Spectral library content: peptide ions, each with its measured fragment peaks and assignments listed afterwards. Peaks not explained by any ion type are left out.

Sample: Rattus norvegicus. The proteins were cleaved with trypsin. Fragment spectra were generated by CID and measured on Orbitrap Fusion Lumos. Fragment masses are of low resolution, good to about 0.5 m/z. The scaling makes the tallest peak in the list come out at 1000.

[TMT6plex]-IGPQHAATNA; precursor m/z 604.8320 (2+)
305.2 ... 26 "y3"
343.2 ... 31 "b1"
358.1 ... 21 "y4-18"
359.2 ... 25 "y4-17"
376.2 ... 43 "y4"
381.7 ... 164 "b5^2"
417.3 ... 295 "b6^2"
429.2 ... 32 "y5-18"
447.3 ... 28 "y5"
452.8 ... 365 "b7^2"
503.3 ... 300 "b8^2"
551.3 ... 292 "b9-18^2"
560.6 ... 731 "b9^2"
584.1 ... 224 "y6"
596.1 ... 1000 "p-18^2"
625.4 ... 140 "b4"
762.4 ... 150 "b5"
833.4 ... 152 "b6"
849.4 ... 34 "y9-17"
866.4 ... 22 "y9"
904.5 ... 117 "b7"
Reliability: very strong, 99%

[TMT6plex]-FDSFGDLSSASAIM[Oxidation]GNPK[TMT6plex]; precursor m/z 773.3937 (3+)
376.3 ... 84 "y1"
473.3 ... 1000 "y2"
474.3 ... 160 "y2 13C"
587.4 ... 117 "y3"
619.9 ... 222 "b10-18^2"
644.4 ... 354 "y4"
645.4 ... 165 "y4 13C"
663.4 ... 139 "b11-18^2"
699.1 ... 501 "b12-18^2"
707.9 ... 185 "b12^2"
764.6 ... 464 "b13^2"
791.4 ... 281 "y5"
792.4 ... 116 "y5 13C"
838.1 ... 469 "b14^2"
866.6 ... 150 "b15^2"
898.5 ... 118 "b6"
904.5 ... 151 "y6"
905.6 ... 102 "y6 13C"
923.7 ... 521 "b16^2"
971.8 ... 102 "y17^2 or b17^2"
1011.5 ... 109 "b7"
1098.6 ... 100 "b8"
1256.6 ... 139 "b10"
1257.6 ... 80 "b10 13C"
1414.8 ... 130 "b12"
1527.8 ... 112 "b13"
Reliability: very strong, 99%

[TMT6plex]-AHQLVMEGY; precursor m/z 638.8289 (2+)
239.1 ... 28 "y2"
340.2 ... 185 "b4^2"
350.1 ... 80 "y3-18"
368.1 ... 41 "y3"
389.8 ... 495 "b5^2"
438.3 ... 91 "b2"
455.2 ... 292 "b6^2"
481.2 ... 55 "y4-18"
499.2 ... 230 "y4"
519.8 ... 1000 "b7^2"
548.3 ... 764 "b3-18 or b8^2"
566.2 ... 113 "b3"
598.3 ... 131 "y5"
629.8 ... 285 "p-18^2"
679.4 ... 181 "b4"
711.4 ... 28 "y6"
778.5 ... 847 "b5"
839.3 ... 36 "y7"
909.5 ... 351 "b6"
1038.5 ... 42 "b7"
Reliability: very strong, 99%